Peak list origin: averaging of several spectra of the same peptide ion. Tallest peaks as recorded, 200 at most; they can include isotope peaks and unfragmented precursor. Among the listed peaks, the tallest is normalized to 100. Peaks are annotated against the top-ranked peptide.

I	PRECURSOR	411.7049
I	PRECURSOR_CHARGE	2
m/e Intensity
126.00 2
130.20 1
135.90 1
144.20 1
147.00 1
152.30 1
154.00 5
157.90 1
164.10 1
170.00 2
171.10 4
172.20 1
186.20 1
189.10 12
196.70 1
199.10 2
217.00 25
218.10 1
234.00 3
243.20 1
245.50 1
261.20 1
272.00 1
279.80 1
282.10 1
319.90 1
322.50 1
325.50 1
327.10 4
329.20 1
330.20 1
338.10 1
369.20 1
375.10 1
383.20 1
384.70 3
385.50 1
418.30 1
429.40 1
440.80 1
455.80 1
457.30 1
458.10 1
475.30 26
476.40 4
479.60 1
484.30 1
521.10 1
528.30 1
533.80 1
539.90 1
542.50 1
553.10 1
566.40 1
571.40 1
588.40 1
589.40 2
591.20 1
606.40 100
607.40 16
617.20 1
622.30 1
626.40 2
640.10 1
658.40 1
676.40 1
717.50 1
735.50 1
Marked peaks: a2 = 189.10 | b2-H2O = 199.10 | b2 = 217.00 | y2 = 234.00 | y5 = 475.30 | y6 = 606.40 | y6 isotope = 607.40
Sequences that fit:
1. SEMGALSK, 99%
Molecular formula: C33H59N9O13S; Theoretical neutral mass: 821.3953 Da; Cleavages seen: 3 of 7; Protein match: Thiamine thiazole synthase (thi2, P40998); Protein's organism: Schizosaccharomyces pombe; Order taken from the database: S1-E2, G4-L6, S7-K8

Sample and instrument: Sampled organism(s): Schizosaccharomyces pombe. The peptide ions were fragmented by CID. Low-resolution MS/MS; allow 0.5 m/z on fragment masses.